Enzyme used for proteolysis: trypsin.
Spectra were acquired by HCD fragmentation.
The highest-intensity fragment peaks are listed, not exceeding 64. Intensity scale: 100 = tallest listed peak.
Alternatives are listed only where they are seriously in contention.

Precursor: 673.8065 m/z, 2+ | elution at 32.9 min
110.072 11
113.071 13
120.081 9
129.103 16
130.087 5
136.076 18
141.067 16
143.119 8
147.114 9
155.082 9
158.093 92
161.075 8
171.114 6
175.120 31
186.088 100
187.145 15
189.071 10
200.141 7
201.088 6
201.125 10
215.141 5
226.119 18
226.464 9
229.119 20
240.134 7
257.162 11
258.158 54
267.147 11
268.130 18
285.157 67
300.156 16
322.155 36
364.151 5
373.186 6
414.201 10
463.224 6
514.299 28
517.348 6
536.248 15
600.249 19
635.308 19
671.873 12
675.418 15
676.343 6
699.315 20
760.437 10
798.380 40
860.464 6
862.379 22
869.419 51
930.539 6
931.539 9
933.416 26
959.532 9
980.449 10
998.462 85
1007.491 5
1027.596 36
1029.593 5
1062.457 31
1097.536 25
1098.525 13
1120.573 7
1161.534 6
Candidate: NAVEAYVYDM(+15.99)R
How sure: secure
Lower-ranked matches: -
Mods: oxidation on M10; Chemical formula: C58H87N15O20S; Theoretical neutral mass: 1345.5973 Da; Precursor mass error: +0.9 ppm; Share of listed intensity explained: 70%; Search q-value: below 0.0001; Observed mass: 1345.598 Da
Ions assigned: 136.076 (Y immonium) | 143.119 (AV-CO internal) | 158.093 (a2) | 171.114 (AV internal) | 175.120 (y1) | 186.088 (b2) | 201.088 (EA internal) | 201.125 (VE-CO internal) | 229.119 (VE internal) | 257.162 (a3) | 258.158 (y2-CH4SO) | 267.147 (b3-H2O) | 268.130 (b3-NH3) | 285.157 (b3) | 300.156 (AVE internal) | 322.155 (y2) | 364.151 (EAY internal) | 373.186 (y3-CH4SO) | 414.201 (b4) | 463.224 (VEAY internal) | 536.248 (y4-CH4SO) | 600.249 (y4) | 699.315 (y5) | 798.380 (y6-CH4SO) | 862.379 (y6) | 869.419 (y7-CH4SO) | 933.416 (y7) | 998.462 (y8-CH4SO) | 1062.457 (y8) | 1097.536 (y9-CH4SO) | 1161.534 (y9)